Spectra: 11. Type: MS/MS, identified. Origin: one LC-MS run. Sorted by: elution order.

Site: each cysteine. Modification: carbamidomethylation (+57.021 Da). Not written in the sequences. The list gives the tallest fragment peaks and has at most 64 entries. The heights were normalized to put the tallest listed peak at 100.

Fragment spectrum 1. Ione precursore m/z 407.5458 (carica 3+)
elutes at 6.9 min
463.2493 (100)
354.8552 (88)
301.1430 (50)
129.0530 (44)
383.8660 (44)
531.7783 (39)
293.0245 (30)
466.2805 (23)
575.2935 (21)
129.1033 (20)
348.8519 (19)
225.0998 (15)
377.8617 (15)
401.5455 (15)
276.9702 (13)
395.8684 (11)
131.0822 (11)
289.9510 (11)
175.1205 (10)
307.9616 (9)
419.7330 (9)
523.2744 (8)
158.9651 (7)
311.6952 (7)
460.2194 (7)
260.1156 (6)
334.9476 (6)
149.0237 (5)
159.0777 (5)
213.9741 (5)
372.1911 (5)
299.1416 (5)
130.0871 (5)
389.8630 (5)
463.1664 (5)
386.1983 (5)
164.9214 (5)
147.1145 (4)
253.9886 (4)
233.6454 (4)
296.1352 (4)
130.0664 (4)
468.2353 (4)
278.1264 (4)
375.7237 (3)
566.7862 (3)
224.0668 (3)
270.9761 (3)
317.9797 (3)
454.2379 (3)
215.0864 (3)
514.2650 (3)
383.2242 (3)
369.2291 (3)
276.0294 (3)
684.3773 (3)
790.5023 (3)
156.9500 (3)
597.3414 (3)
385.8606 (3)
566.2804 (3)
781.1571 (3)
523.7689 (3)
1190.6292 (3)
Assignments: {"a2": 131.08, "b2": 159.08, "y1": 175.12, "y4(2+)": 233.65, "b3-H2O": 278.13, "b3": 296.14, "y5(2+)": 311.70, "y9(3+)": 354.86, "y3": 369.23, "y10(3+)": 383.87, "precursor-H2O(3+)": 401.55, "y7(2+)": 419.73, "y8-H2O(2+)": 454.24, "internal SSER": 460.22, "y8(2+)": 463.25, "y4": 466.28, "y9(2+)": 531.78, "y10-NH3(2+)": 566.79, "y10(2+)": 575.29}
Candidate sequences:
* ASHSSERPPPR 0.99

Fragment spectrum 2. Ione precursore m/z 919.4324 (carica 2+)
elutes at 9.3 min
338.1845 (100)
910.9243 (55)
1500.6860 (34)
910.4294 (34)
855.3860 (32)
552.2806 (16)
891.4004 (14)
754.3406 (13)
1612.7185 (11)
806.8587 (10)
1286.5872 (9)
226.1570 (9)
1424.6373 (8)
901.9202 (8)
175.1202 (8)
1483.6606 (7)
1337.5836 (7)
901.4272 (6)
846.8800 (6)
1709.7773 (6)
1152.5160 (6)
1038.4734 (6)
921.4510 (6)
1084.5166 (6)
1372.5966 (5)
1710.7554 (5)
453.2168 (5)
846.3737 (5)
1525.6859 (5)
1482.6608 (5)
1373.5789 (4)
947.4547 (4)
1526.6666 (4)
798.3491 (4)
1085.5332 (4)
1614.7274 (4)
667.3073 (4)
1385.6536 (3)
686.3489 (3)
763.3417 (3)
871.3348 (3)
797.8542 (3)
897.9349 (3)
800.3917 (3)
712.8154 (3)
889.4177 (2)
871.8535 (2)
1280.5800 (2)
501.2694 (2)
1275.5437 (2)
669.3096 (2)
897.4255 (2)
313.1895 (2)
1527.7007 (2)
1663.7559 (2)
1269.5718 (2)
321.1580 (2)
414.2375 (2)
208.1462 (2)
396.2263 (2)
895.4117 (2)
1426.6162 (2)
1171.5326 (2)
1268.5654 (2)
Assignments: {"y1": 175.12, "b2-H2O": 208.15, "b2": 226.16, "b3": 313.19, "y2-NH3": 321.16, "y2": 338.18, "b4-H2O": 396.23, "b4": 414.24, "y3": 453.22, "b5": 501.27, "y4": 552.28, "y5": 667.31, "y11(2+)": 669.31, "b7": 686.35, "y12(2+)": 712.82, "y6": 754.34, "y13(2+)": 763.34, "y14-H2O(2+)": 797.85, "y14-NH3(2+)": 798.35, "b8": 800.39, "y14(2+)": 806.86, "y15-H2O(2+)": 846.37, "y15-NH3(2+)": 846.88, "y15(2+)": 855.39, "y7": 891.40, "precursor-H2O(2+)": 910.43, "precursor-NH3(2+)": 910.92, "b9": 947.45, "y8": 1038.47, "b10": 1084.52, "y9": 1152.52, "b12-H2O": 1268.57, "b12-NH3": 1269.57, "y10": 1280.58, "b12": 1286.59, "y11": 1337.58, "b13": 1385.65, "y12": 1424.64, "b14-H2O": 1482.66, "b14-NH3": 1483.66, "b14": 1500.69, "y13": 1525.69, "y14": 1612.72, "b15": 1663.76, "y15": 1709.78}
Candidate sequences:
* KPSTSGQNFHSDVDYR 0.99

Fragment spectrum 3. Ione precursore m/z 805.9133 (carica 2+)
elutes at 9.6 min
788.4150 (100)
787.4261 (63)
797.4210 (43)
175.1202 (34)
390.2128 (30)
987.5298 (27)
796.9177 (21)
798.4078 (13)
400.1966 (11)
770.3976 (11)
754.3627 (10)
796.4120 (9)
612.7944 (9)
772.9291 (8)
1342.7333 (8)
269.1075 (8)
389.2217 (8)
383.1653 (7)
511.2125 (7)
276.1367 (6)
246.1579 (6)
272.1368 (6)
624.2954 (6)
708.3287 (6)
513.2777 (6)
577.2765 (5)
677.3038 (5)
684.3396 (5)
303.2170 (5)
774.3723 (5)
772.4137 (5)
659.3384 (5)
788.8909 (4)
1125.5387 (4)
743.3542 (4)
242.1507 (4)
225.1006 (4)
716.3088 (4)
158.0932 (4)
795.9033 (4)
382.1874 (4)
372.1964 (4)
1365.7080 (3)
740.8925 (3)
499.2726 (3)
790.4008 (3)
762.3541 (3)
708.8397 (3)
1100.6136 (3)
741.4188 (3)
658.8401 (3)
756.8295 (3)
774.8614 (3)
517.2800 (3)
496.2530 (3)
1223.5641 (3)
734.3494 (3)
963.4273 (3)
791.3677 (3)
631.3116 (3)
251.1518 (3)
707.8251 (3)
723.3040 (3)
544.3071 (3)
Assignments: {"y1-NH3": 158.09, "y1": 175.12, "b2": 269.11, "y2": 303.22, "b4": 511.21, "b5": 624.30, "y9": 987.53, "y10": 1100.61}
Candidate sequences:
* MHNQIPQVTSDGKR 0.90

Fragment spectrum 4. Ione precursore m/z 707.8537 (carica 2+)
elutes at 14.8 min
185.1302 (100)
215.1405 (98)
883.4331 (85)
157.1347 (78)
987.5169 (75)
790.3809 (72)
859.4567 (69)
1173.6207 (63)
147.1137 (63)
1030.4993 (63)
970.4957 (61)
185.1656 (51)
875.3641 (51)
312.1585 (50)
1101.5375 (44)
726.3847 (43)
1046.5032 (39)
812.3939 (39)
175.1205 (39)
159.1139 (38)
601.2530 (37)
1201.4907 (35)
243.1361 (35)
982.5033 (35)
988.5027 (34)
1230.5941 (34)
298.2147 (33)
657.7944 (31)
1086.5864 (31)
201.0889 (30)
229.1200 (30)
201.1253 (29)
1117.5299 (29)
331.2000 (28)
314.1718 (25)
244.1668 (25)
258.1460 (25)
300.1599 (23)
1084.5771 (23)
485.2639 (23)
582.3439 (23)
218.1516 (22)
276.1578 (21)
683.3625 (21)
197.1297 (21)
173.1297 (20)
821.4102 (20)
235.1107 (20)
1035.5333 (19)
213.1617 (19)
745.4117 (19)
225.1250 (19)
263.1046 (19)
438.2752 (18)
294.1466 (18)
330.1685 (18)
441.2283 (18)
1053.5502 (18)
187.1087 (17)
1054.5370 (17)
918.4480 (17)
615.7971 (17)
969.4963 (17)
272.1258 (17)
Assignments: {"a2": 157.13, "y1": 175.12, "b2": 185.13, "internal AEA": 272.13, "b3": 314.17, "y3": 441.23, "y10(2+)": 615.80, "y5": 683.36, "y6": 812.39, "y7": 883.43, "y8": 1030.50, "y9": 1101.54, "y10": 1230.59}
Candidate sequences:
* LAEAFAEELHER 0.99

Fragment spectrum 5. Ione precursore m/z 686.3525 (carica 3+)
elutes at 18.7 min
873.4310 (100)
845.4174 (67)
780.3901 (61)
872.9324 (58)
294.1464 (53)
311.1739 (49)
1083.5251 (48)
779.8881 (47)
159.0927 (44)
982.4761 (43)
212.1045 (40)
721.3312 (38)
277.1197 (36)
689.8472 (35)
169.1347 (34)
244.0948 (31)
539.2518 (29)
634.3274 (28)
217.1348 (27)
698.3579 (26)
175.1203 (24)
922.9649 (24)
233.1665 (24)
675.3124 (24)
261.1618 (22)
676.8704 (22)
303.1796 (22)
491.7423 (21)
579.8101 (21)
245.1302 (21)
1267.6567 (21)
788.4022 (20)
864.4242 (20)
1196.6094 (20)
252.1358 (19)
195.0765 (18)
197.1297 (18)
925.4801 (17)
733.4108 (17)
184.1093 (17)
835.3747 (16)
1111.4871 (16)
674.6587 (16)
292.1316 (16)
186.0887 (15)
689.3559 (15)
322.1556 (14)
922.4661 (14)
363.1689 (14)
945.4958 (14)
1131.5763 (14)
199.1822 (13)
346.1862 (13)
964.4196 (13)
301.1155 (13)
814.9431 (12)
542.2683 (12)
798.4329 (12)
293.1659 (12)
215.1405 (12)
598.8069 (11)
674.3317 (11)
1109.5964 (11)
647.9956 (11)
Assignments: {"b2": 186.09, "b3": 301.12, "y13(2+)": 676.87, "y14(2+)": 733.41, "y15(2+)": 814.94, "y8": 925.48, "y10": 1109.60}
Candidate sequences:
* ANDQYLTAAALHNLDEAVK 0.90
Apparently also in the isolation window: NPVWYQALTHGLNEEQR (3+, m/z 685.68): y1 175.12, b2 212.10, y2 303.18, b3 311.17, y5 675.31, y7 845.42, y8 982.48, y9 1083.53, y10 1196.61

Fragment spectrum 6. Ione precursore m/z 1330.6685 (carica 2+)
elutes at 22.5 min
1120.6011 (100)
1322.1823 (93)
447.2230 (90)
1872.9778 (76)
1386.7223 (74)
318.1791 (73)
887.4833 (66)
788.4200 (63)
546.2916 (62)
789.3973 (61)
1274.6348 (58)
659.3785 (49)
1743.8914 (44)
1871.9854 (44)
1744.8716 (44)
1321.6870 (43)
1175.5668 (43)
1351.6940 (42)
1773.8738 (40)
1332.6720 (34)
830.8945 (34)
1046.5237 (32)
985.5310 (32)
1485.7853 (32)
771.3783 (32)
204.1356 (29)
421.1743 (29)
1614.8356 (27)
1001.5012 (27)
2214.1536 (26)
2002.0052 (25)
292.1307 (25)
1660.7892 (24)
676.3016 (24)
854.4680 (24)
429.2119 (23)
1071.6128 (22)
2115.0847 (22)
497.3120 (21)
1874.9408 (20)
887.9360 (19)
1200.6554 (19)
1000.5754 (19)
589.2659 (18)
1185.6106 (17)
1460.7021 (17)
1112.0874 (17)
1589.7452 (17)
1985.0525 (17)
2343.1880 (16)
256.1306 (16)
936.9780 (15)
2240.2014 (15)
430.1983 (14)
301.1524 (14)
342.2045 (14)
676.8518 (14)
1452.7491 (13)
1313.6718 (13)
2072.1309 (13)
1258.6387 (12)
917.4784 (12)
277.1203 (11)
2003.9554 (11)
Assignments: {"y2": 204.14, "internal PAS": 256.13, "internal FE": 277.12, "b3": 292.13, "y3-NH3": 301.15, "y3": 318.18, "internal IVE": 342.20, "b4": 421.17, "y4-H2O": 429.21, "y4-NH3": 430.20, "y4": 447.22, "internal PASLK": 497.31, "y5": 546.29, "b6": 589.27, "y6": 659.38, "b7": 676.30, "b8-H2O": 771.38, "y7": 788.42, "b16(2+)": 830.89, "y8": 887.48, "b9": 917.48, "b18(2+)": 936.98, "y9": 1000.58, "b19(2+)": 1001.50, "b10": 1046.52, "y10": 1071.61, "y21-NH3(2+)": 1112.09, "y21(2+)": 1120.60, "b11": 1175.57, "y11": 1200.66, "y23(2+)": 1258.64, "b12": 1274.63, "precursor-H2O(2+)": 1321.69, "precursor-H2O(2+) isotope": 1322.18, "y13": 1386.72, "b14": 1460.70, "y14": 1485.79, "b15": 1589.75, "y15": 1614.84, "b16": 1660.79, "y16": 1743.89, "b17": 1773.87, "y17": 1871.99, "y17 isotope": 1872.98, "y18": 1985.05, "b20": 2115.08, "b21": 2214.15, "y21": 2240.20, "b22": 2343.19}
Candidate sequences:
* SGFEPASLKEEVGEEAIVELVENGK 0.90

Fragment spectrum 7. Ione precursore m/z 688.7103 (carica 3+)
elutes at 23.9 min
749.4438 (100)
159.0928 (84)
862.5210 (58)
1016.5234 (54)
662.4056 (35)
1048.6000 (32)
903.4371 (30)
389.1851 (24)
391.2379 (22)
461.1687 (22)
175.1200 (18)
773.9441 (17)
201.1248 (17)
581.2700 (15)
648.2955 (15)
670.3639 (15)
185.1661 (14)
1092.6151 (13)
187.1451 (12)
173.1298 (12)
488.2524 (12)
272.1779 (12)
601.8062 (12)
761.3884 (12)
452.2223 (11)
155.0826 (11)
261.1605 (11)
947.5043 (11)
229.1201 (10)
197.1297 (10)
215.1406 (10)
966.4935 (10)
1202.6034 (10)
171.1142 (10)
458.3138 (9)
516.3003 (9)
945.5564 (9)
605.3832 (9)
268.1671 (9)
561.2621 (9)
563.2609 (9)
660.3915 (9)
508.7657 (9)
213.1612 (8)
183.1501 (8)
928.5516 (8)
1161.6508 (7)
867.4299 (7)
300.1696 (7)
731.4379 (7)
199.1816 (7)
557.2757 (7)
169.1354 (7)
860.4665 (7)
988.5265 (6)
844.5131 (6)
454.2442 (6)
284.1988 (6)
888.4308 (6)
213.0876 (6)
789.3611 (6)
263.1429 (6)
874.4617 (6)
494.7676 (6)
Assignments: {"internal PG": 155.08, "Imm-W": 159.09, "internal GL": 171.11, "internal LS-CO": 173.13, "y1": 175.12, "internal LS": 201.12, "internal PGL": 268.17, "internal GLL": 284.20, "b10(2+)": 452.22, "y4": 458.31, "b11(2+)": 508.77, "b6-H2O": 563.26, "b6": 581.27, "b12(2+)": 601.81, "y5": 605.38, "y6": 662.41, "y7": 749.44, "y8-H2O": 844.51, "y8": 862.52, "b10": 903.44, "a11": 988.53, "b11": 1016.52, "y9": 1048.60, "b12": 1202.60}
Candidate sequences:
* SPSHTAPAPGLWLSGFGLLR 0.90

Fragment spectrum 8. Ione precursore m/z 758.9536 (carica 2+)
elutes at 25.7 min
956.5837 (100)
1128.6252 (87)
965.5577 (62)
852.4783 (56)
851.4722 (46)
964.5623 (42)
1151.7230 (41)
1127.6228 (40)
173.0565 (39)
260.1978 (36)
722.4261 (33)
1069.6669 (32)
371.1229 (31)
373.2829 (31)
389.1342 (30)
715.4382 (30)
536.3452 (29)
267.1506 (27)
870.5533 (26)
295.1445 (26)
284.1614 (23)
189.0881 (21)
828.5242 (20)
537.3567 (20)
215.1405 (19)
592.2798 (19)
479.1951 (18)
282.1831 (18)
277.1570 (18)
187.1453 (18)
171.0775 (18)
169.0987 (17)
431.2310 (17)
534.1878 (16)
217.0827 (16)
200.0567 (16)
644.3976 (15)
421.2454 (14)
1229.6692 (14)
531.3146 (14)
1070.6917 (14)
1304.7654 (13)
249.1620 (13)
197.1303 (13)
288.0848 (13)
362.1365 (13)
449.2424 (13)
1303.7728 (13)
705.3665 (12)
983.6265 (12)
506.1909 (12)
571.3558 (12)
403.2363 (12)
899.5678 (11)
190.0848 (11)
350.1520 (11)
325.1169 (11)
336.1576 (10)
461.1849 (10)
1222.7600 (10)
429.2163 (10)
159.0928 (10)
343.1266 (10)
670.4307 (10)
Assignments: {"a2": 267.15, "b2": 295.14, "y5": 571.36, "y6": 670.43, "y8": 870.55, "y9": 983.63, "b11-H2O": 1128.63, "y11": 1151.72, "y12": 1222.76}
Candidate sequences:
* FFAPALISVSLPVR 0.90

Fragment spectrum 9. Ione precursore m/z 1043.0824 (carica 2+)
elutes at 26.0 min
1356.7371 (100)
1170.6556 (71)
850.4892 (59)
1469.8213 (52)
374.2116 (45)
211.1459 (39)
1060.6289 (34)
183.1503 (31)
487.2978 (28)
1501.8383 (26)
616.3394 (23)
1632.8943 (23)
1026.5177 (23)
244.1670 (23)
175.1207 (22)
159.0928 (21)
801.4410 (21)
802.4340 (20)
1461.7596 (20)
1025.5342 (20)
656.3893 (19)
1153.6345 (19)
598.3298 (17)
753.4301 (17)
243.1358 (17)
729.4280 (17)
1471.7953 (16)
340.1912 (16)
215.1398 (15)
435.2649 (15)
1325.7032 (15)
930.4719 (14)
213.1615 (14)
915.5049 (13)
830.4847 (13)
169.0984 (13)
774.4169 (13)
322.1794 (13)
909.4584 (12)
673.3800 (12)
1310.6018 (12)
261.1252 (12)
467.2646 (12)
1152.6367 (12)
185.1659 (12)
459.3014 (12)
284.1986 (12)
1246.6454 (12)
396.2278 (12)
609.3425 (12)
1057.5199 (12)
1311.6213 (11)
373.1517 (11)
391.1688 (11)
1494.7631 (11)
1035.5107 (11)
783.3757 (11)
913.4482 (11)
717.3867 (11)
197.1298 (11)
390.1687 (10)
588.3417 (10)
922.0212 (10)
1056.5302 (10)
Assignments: {"Imm-W": 159.09, "y1": 175.12, "internal LP-CO": 183.15, "internal VI-CO": 185.17, "internal LP": 211.15, "internal VI": 213.16, "a2": 215.14, "b2": 243.14, "internal IAV": 284.20, "b3-H2O": 322.18, "b3": 340.19, "internal PLY": 374.21, "b4-H2O": 435.26, "internal LPLY": 487.30, "a5": 588.34, "b5-H2O": 598.33, "b5": 616.34, "internal PLYLW": 673.38, "b6": 729.43, "internal PLYLWQ": 801.44, "b7": 915.50, "y16(2+)": 922.02, "y11-H2O": 1152.64, "y11-NH3": 1153.63, "y11": 1170.66, "y12": 1356.74, "y13": 1469.82, "y14": 1632.89}
Candidate sequences:
* ELPLYLWQPSASEIAVIR 0.90

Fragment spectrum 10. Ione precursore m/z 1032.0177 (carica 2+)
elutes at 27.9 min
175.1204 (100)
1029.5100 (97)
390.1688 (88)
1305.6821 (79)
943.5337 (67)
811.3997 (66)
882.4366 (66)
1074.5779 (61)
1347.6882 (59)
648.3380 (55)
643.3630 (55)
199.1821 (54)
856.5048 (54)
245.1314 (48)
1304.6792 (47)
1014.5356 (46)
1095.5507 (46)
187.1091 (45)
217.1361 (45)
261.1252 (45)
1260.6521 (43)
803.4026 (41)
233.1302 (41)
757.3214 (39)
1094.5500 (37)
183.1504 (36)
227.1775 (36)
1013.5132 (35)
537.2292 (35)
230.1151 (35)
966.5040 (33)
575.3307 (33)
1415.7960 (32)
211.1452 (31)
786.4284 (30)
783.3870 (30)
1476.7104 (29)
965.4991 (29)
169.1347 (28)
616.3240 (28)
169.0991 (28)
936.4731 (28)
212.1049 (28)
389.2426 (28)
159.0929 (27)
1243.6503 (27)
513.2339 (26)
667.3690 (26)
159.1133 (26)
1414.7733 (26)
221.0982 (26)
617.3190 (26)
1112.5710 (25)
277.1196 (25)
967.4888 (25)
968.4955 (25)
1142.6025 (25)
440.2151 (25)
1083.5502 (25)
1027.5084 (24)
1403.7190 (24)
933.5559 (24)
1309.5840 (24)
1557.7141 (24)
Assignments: {"Imm-W": 159.09, "a2": 199.18, "b2": 227.18, "y3": 389.24, "y4": 575.33, "y7": 856.50, "y8": 943.53, "y9": 1074.58, "y10": 1260.65, "y11": 1347.69}
Candidate sequences:
* ILGSDTESWMSPLAWLEK 0.90

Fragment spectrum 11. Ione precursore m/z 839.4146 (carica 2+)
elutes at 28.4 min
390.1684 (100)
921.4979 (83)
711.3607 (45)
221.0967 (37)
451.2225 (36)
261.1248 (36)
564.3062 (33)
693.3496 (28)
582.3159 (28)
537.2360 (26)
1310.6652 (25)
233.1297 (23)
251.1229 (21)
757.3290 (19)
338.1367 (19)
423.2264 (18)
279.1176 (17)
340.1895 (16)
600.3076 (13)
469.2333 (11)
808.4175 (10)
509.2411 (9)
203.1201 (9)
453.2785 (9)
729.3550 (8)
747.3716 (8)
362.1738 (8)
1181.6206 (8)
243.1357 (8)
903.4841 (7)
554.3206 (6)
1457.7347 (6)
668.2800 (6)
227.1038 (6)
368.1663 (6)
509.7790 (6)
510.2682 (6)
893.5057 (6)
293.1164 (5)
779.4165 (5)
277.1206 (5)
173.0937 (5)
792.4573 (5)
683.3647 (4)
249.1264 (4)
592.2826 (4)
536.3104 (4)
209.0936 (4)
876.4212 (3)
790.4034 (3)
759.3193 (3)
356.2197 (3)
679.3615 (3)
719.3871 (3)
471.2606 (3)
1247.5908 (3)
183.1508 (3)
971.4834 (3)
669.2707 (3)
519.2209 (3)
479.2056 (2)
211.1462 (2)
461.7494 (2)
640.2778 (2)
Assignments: {"internal PI-CO": 183.15, "b2-H2O": 209.09, "internal PI": 211.15, "y2": 221.10, "b2": 227.10, "internal PY-CO": 233.13, "internal EL": 243.14, "internal EF-CO": 249.13, "internal FM-CO": 251.12, "internal PY": 261.12, "internal EF": 277.12, "internal FM": 279.12, "internal YE": 293.12, "b3-H2O": 338.14, "internal PEL": 340.19, "internal ELL": 356.22, "y3": 368.17, "internal PYE": 390.17, "b4-H2O": 451.22, "b4": 469.23, "internal PIPY": 471.26, "y4-H2O": 479.21, "internal PYEF": 537.24, "a5": 554.32, "b5-H2O": 564.31, "b5": 582.32, "internal PIPYE": 600.31, "internal PYEFM": 668.28, "a6": 683.36, "b6-H2O": 693.35, "b6": 711.36, "internal PIPYEF": 747.37, "y6": 757.33, "b7-H2O": 790.40, "b7": 808.42, "a8": 893.51, "b8-H2O": 903.48, "b8": 921.50, "b10": 1181.62, "b11": 1310.67, "b12": 1457.73}
Candidate sequences:
* EPELLEPIPYEFMA 0.99

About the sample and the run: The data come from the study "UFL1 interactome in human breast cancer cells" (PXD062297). The sample was prepared from Homo sapiens. The study seeks binding partners of UFL1 in breast cancer cells. Flag-tagged UFL1 was pulled down from MG132-treated MDA-MB-231 cells and co-precipitated proteins identified by mass spectrometry. The sample: strain: MDA-MB-231; material: cells; genotype: stable expression of Flag-UFL1; treatment: MG132; anti-Flag pull-down of Flag-UFL1; time: 6 h MG132; extract: anti-Flag immunoprecipitate, in-gel tryptic digest. Cleaved with trypsin. Tandem mass spectra were obtained on Q Exactive by means of HCD fragmentation.